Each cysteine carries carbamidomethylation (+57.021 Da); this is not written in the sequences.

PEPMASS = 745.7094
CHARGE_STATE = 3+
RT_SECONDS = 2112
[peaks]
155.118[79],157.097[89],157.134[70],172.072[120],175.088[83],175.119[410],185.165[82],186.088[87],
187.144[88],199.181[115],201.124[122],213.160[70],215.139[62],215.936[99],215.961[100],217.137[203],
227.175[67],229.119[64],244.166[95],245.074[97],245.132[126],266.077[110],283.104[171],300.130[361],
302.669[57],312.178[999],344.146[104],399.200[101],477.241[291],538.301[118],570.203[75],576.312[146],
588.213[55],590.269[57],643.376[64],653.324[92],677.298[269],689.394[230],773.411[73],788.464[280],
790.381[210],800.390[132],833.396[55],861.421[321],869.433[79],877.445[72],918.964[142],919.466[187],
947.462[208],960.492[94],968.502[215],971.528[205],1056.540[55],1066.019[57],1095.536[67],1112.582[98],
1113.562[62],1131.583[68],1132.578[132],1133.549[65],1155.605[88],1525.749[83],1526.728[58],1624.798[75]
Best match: NGQVVVRPMMYVALSYDHR, 99%
Modifications: none; Formula: C98H155N29O27S2; Calculated mass: 2234.1089 Da; Share of listed intensity explained: 47%; Cleavages seen: 12 of 18; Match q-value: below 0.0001; Measured neutral mass: 2234.106 Da
Fragment ions: 312.178 y2, 175.119 y1, 300.130 b3, 861.421 y7, 677.298 y5, 968.502 y16++, 790.381 y6, 919.466 y15++ iso1, 283.104 b3-NH3, 918.964 y15++, 201.124 int. LS, 172.072 b2, 399.200 b4, 1112.582 b10, 960.492 y8, 186.088 int. GQ, 869.433 y14++, 1095.536 b10-NH3, 590.269 y4

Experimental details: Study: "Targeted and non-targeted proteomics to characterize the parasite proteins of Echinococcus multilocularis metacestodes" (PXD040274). The sample derives from Echinococcus multilocularis. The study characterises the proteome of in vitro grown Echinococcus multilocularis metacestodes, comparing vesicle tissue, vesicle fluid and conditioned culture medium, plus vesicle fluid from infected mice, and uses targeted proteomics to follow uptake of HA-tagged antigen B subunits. Recorded for this sample: material: metacestode vesicle tissue; method: nanoLC C18, Q Exactive, data-dependent label-free. Protein digestion was performed with trypsin. Fragment ions were generated by HCD.